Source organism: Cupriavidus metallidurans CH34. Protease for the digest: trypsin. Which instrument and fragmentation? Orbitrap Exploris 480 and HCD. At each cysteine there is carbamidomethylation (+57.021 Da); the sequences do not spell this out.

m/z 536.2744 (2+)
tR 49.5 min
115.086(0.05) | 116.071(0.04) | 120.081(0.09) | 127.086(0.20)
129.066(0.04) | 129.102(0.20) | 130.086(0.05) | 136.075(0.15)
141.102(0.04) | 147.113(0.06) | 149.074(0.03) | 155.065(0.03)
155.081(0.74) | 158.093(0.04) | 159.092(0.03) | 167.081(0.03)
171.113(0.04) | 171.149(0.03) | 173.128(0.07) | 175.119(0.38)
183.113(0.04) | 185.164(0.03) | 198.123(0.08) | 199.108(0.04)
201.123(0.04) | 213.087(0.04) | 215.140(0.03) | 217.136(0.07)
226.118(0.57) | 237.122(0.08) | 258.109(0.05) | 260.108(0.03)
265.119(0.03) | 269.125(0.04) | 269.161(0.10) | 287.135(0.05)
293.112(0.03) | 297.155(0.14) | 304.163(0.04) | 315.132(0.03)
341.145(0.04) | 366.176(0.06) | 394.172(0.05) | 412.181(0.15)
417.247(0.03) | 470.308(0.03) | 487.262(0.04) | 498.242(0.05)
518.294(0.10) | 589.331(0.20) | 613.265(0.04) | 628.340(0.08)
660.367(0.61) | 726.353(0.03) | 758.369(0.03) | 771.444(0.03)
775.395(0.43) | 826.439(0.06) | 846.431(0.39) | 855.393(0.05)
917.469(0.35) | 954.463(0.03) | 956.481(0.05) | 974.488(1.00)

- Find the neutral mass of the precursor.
  Take the m/z, subtract 1.00728, multiply what remains by 2, and you get 1070.534 Da.

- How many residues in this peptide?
  11 residues in total.

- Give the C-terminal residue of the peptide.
  R, arginine.

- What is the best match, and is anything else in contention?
  1) PGAADAATLER, probability 99%

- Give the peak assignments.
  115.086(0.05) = unknown | 116.071(0.04) = unknown | 120.081(0.09) = unknown | 127.086(0.20) = a2
129.066(0.04) = GA internal | 129.102(0.20) = unknown | 130.086(0.05) = unknown | 136.075(0.15) = unknown
141.102(0.04) = unknown | 147.113(0.06) = unknown | 149.074(0.03) = unknown | 155.065(0.03) = unknown
155.081(0.74) = b2 | 158.093(0.04) = y1-NH3 | 159.092(0.03) = unknown | 167.081(0.03) = unknown
171.113(0.04) = unknown | 171.149(0.03) = unknown | 173.128(0.07) = unknown | 175.119(0.38) = y1
183.113(0.04) = unknown | 185.164(0.03) = unknown | 198.123(0.08) = a3 | 199.108(0.04) = unknown
201.123(0.04) = unknown | 213.087(0.04) = unknown | 215.140(0.03) = TL internal | 217.136(0.07) = unknown
226.118(0.57) = b3 | 237.122(0.08) = unknown | 258.109(0.05) = AAD internal | 260.108(0.03) = unknown
265.119(0.03) = unknown | 269.125(0.04) = unknown | 269.161(0.10) = a4 | 287.135(0.05) = y2-NH3
293.112(0.03) = unknown | 297.155(0.14) = b4 | 304.163(0.04) = y2 | 315.132(0.03) = GAAD internal
341.145(0.04) = unknown | 366.176(0.06) = unknown | 394.172(0.05) = b5-H2O | 412.181(0.15) = b5
417.247(0.03) = y3 | 470.308(0.03) = unknown | 487.262(0.04) = unknown | 498.242(0.05) = unknown
518.294(0.10) = y4 | 589.331(0.20) = y5 | 613.265(0.04) = unknown | 628.340(0.08) = unknown
660.367(0.61) = y6 | 726.353(0.03) = unknown | 758.369(0.03) = y7-NH3 | 771.444(0.03) = unknown
775.395(0.43) = y7 | 826.439(0.06) = unknown | 846.431(0.39) = y8 | 855.393(0.05) = unknown
917.469(0.35) = y9 | 954.463(0.03) = unknown | 956.481(0.05) = y10-H2O | 974.488(1.00) = y10

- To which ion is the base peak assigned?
  That peak, m/z 974.488, is y10: the last 10 residues (GAADAATLER), charge 1+.

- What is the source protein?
  Thiol:disulfide interchange protein (dsbC, Q1LIG4), residues 235 to 245.

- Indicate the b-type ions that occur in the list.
  b2, b3, b4 and b5.